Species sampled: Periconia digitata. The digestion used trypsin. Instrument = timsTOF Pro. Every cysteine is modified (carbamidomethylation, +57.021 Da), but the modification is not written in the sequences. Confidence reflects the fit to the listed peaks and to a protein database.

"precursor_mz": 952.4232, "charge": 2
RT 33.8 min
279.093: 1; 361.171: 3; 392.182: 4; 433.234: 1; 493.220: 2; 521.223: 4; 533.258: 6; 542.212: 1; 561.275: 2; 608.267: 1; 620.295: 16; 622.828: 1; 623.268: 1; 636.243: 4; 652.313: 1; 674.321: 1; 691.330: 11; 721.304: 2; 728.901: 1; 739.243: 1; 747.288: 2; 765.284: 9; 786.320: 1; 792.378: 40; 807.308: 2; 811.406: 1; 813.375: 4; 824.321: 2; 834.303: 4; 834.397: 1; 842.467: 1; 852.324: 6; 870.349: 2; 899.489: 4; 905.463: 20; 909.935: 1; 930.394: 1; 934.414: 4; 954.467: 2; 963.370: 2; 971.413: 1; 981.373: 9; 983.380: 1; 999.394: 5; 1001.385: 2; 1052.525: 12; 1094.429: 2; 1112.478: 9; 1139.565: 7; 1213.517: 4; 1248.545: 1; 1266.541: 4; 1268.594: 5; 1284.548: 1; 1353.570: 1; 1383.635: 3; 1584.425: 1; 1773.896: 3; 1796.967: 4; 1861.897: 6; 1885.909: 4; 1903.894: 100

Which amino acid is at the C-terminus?
Residue: arginine (R).

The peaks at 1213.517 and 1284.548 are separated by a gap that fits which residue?
Measured gap 71.031 versus residue mass 71.037: a match to alanine (A).

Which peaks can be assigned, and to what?
ion	m/z
y5	533.258
y6	620.295
y7	691.330
y8	792.378
y9	905.463
y10	1052.525
y11	1139.565
y12	1268.594
y13	1383.635
y15^2+	813.375
b2	279.093
b3	392.182
b4	521.223
b5	636.243
b6	765.284
b7	852.324
b8	999.394
b9	1112.478
b10	1213.517
b11	1284.548
y7-NH3	674.321
y11-H2O^2+	561.275
b6-H2O	747.288
b7-H2O	834.303
b8-H2O	981.373
b11-H2O	1266.541
b12-H2O	1353.570
a7	824.321
int(TAST)	361.171

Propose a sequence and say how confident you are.
DYLEDESFITASTADAR [almost certain]

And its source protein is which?
Uncharacterized protein (PDIGIT_LOCUS9452, A0A9W4UIK0), residues 710 to 726.

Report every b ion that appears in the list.
b2, b3, b4, b5, b6, b7, b8, b9, b10 and b11.